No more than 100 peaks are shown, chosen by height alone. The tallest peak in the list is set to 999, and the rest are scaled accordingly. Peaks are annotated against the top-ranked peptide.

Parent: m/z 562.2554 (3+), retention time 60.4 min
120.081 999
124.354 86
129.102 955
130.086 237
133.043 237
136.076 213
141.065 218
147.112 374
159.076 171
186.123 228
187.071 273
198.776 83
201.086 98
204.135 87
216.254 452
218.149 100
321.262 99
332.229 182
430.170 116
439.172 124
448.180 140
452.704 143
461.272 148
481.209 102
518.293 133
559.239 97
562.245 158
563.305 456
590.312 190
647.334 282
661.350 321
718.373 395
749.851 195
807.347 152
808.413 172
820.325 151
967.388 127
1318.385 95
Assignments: y(1) +K = 147.112 | y(3) +GK = 332.229 | y(4) +E = 461.272 | y(5) +E = 590.312 | y(6) +A = 661.350 | y(7) +F = 808.413 | y(12)++ = 749.851 | y(13)++ +D = 807.347 | b(2) +AD = 187.071 | b(7)++ = 439.172 | y(1)-H2O = 129.102 | y(1)-NH3 = 130.086 | b(7)-H2O++ = 430.170 | a(2) = 159.076 | GK internal = 186.123 | AE internal = 201.086 | F immonium = 120.081 | C(cam) immonium = 133.043
First choice: ADD[+57.0215]KETC[+57.0215]FAEEGKK, very low / ADDK[+57.0215]ETC[+57.0215]FAEEGKK, very low / ADDKE[+57.0215]TC[+57.0215]FAEEGKK, very low / ADDKETC[+57.0215]FAEE[+57.0215]GKK, very low
Same sequence; the site is what is uncertain.
Precursor neutral mass: 1683.744 Da

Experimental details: Sample organism: Homo sapiens. Conditions of this sample: material: wound fluid; clinical group: fingertip amputation wound; treatment: silicone finger cap. Protease for the digest: trypsin. What were the spectra measured on? Q Exactive HF.